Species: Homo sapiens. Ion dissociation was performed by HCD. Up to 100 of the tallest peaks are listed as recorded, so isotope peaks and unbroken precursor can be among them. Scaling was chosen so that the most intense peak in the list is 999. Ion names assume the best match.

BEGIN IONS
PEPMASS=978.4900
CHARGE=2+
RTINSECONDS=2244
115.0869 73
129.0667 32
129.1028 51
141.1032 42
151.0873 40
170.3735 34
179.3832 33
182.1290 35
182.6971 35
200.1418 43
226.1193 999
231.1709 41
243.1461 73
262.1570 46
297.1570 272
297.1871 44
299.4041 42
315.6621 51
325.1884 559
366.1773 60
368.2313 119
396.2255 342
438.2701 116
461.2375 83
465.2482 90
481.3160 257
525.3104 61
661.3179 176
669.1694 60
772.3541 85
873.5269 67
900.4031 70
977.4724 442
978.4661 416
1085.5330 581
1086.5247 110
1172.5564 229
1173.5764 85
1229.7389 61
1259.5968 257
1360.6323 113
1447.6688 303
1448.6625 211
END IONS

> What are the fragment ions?
461.2375: y4, 661.3179: y6 +AE, 1085.5330: y10, 1172.5564: y11 +S, 1259.5968: y12 +S, 1360.6323: y13 +T, 1447.6688: y14 +S, 297.1570: b3 +APQ, 396.2255: b4 +V, 129.1028: y1-H2O, 200.1418: y2-H2O, 772.3541: y7-NH3, 900.4031: y8-NH3, 151.0873: b2-H2O, 141.1032: a2, 368.2313: a4, 226.1193: int. PQ, 325.1884: int. PQV, 438.2701: int. PQVL, 1448.6625: y14 isotope

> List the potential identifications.
APQVLSTSSPAQQAENEAK
Reliability: very high
Could also be: none

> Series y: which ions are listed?
y4, y6, y10, y11, y12, y13 and y14.

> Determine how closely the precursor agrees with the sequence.
theoretical_mz=978.4871; error=+3.0 ppm.